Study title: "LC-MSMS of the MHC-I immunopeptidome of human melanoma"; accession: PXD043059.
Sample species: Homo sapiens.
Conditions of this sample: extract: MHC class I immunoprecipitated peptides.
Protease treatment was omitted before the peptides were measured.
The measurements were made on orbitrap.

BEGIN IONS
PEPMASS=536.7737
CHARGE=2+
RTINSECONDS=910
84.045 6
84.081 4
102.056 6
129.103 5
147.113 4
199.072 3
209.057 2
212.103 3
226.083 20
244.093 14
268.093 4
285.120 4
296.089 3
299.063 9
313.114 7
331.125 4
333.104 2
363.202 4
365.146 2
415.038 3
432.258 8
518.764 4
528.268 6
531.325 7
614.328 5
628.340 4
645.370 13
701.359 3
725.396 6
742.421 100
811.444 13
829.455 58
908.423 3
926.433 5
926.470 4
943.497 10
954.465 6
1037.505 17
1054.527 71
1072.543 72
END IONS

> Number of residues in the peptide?
It contains 9 residues.

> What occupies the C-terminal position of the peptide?
Lysine, i.e. K.

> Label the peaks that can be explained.
imm E-H2O at 84.045, imm K-NH3 at 84.081, a1 at 102.056, y1-H2O at 129.103, y1 at 147.113, int. PN at 212.103, b2-H2O at 226.083, b2 at 244.093, b3-H2O at 313.114, b3 at 331.125, y6-NH3(2+) at 363.202, y3 at 432.258, y4 at 531.325, y5-NH3 at 628.340, y5 at 645.370, y6-NH3 at 725.396, y6 at 742.421, y7-H2O at 811.444, y7 at 829.455, b8-H2O at 908.423, b8 at 926.433, y8-NH3 at 926.470, y8 at 943.497, p at 1072.543

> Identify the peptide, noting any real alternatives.
ENSPNVREK (almost certain)